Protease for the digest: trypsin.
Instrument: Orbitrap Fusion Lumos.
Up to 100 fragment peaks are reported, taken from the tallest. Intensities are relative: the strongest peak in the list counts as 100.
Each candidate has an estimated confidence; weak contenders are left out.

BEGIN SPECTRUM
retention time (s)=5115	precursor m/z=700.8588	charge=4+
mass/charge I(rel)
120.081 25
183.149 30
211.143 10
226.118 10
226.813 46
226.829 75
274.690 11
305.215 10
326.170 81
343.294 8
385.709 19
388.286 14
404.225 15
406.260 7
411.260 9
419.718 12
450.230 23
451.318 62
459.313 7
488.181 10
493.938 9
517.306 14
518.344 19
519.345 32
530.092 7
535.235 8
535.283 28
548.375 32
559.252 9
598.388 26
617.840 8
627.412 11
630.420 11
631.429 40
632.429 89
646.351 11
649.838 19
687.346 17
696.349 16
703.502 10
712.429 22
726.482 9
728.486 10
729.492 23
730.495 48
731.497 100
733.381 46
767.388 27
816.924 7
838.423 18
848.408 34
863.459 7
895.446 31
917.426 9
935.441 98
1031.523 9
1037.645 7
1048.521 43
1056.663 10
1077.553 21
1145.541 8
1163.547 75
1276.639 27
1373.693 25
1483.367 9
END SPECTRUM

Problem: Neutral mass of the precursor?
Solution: M = (m/z − 1.00728) × 4 = 2799.406 Da.

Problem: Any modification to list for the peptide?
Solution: Yes (a TMTpro tag on the N-terminus, oxidation on M14 and a TMTpro tag on K19).

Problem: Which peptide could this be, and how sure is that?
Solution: [TMTpro]-EFDAAGISFPYPQM[Oxidation]DVNFK[TMTpro] (99%)

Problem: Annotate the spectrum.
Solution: 120.081 (imm. F); 305.215 (whole tag); 451.318 (y1); 598.388 (y2); 617.840 (y8-CH4SO 2+); 649.838 (y8 2+); 696.349 (b3); 712.429 (y3); 767.388 (b4); 838.423 (b5); 895.446 (b6); 1077.553 (b8-H2O)

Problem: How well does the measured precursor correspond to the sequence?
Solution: Computed m/z 700.8592, giving -0.5 ppm error.